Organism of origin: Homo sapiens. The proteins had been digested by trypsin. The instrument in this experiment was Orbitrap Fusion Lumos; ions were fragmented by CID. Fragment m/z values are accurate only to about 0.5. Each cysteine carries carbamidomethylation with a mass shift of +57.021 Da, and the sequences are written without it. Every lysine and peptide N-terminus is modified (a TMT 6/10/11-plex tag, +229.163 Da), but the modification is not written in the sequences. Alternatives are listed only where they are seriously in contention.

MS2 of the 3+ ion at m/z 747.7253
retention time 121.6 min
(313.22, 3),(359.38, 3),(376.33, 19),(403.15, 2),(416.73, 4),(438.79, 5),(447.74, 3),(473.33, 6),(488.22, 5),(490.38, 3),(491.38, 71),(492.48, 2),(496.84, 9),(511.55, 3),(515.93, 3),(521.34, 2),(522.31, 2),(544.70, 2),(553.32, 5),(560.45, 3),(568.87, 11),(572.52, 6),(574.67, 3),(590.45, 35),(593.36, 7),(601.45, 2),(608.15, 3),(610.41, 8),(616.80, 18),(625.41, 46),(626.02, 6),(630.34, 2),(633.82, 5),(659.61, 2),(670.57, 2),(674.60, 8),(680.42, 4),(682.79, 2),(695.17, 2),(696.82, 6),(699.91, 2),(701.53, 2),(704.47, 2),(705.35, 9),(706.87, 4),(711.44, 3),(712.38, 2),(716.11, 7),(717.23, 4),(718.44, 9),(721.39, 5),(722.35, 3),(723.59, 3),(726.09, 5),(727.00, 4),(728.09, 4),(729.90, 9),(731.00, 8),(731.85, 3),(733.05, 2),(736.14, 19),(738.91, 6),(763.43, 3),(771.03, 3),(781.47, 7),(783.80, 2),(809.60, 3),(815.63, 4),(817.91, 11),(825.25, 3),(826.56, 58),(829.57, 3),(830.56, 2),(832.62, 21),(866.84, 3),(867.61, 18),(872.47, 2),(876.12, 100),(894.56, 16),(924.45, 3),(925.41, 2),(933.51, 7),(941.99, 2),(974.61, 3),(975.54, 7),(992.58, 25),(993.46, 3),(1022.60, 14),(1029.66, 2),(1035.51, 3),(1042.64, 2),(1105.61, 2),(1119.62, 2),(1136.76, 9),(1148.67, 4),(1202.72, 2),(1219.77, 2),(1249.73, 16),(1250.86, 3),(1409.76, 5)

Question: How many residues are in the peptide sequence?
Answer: Its length is 15 residues.

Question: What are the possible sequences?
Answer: EYASTLQNLCNQVDK
Estimated probability: 0.99

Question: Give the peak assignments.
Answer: y1 at 376.33; y2-18 at 473.33; y2 at 491.38; y2+i at 492.48; y6(2+) at 496.84; b2 at 522.31; y7(2+) at 553.32; b8(2+) at 568.87; y3 at 590.45; b3 at 593.36; y8(2+) at 610.41; b9(2+) at 625.41; y9(2+) at 674.60; b4 at 680.42; b10(2+) at 705.35; y4 at 718.44; b5-18 at 763.43; b12(2+) at 826.56; y5 at 832.62; b13(2+) at 876.12; b6 at 894.56; y6-18 at 974.61; y6-17 at 975.54; y6 at 992.58; y6+i at 993.46; b7 at 1022.60; y7 at 1105.61; b8 at 1136.76; y8 at 1219.77; b9 at 1249.73; b9+i at 1250.86; b10 at 1409.76

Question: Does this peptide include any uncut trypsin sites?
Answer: Zero missed sites.

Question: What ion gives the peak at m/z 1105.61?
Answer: That peak, m/z 1105.61, is y7: the last 7 residues (LCNQVDK), charge 1+.

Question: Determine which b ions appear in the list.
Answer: b2, b3, b4, b6, b7, b8, b9, b10, b12 and b13.